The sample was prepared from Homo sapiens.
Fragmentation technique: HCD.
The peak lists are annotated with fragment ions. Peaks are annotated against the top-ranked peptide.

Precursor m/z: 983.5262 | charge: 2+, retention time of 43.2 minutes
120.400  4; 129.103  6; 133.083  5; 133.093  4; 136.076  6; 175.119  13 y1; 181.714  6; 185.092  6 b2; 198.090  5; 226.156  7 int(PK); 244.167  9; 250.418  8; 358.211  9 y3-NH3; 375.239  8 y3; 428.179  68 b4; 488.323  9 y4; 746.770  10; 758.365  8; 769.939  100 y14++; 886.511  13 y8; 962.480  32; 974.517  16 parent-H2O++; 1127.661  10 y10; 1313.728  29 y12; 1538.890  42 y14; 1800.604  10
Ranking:
  PSQDPKGELQGQNVLTVR - probable
PTMs: none | Chemical formula: C83H140N26O29 | Theoretical neutral mass: 1965.0280 Da | Explained intensity: 75% | Organism: Homo sapiens